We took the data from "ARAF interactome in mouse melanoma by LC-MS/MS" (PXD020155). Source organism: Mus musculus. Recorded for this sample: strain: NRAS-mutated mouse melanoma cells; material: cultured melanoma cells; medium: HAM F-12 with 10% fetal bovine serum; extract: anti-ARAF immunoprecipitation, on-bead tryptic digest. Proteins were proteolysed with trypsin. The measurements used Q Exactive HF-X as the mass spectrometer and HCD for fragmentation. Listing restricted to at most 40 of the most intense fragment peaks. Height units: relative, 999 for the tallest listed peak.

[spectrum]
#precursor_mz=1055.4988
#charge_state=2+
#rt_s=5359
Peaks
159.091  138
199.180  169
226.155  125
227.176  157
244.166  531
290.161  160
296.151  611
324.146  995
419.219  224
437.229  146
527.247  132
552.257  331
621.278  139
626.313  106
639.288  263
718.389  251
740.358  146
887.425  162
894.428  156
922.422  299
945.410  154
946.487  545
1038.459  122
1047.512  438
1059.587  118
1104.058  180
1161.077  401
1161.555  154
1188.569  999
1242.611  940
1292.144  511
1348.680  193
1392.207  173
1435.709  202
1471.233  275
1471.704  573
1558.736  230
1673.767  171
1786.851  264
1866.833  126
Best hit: HWLDSPWPGFFNVD[Dehydrated]GEPK 0.65; HWLDSPWPGFFNVDGE[Dehydrated]PK 0.25
Protein: 2-oxoglutarate dehydrogenase-like, mitochondrial (Ogdhl, E9Q7L0)
Protein positions: 589-606
Protein's organism: Mus musculus
Peak assignments (best match):
159.091 → imm(W)
226.155 → y2-H2O+
244.166 → y2+
296.151 → a2+
324.146 → b2+
419.219 → b3-H2O+
437.229 → b3+
527.247 → y5+
552.257 → b4+
621.278 → b5-H2O+
626.313 → y6+
639.288 → b5+
740.358 → y7+
887.425 → y8+
894.428 → a7+
922.422 → b7+
1188.569 → y11+
1471.704 → y13+
1558.736 → y14+
1673.767 → y15+
1786.851 → y16+
1866.833 → b16+